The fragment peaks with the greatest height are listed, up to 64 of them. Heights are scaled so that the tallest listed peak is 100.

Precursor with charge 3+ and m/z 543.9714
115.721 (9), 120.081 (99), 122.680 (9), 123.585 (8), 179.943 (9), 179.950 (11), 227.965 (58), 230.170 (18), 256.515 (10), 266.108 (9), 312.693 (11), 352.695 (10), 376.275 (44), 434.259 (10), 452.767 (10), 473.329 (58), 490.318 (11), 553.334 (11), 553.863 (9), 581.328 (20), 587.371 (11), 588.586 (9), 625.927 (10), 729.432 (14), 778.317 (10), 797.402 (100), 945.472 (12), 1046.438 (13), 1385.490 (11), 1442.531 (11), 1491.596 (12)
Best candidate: [TMT6plex]-FGFTDFVNPK[TMT6plex] (prob. 99%)
Mods: a TMT 6/10/11-plex tag on the N-terminus and a TMT 6/10/11-plex tag on K10
Chemical formula: C73[13C]8H118N14[15N]2O19
Precursor error: -2.7 ppm
Explained intensity: 57%
Order taken from the database: F1-G2, T4-D5, F6-V7
Peaks accounted for: 376.275 -> y(1)+ +K[TMT6plex]; 473.329 -> y(2)+ +P; 587.371 -> y(3)+ +N; 434.259 -> b(2)+ +[TMT6plex]-FG; 581.328 -> b(3)+ +F; 797.402 -> b(5)+ +TD; 553.334 -> a(3)+; 120.081 -> imm F; 230.170 -> cleaved tag

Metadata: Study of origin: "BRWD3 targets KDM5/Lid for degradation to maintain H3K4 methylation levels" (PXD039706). The sample material stems from Drosophila melanogaster. Sample details: material: embryos; time: 18-24 h after egg laying; extract: anti-HA immunoprecipitation; mixed conditions: BRWD3-HA IP and Oregon-R control IP, 3 replicates each. Proteolysis: trypsin. Instrument = Orbitrap Fusion; fragmentation = HCD.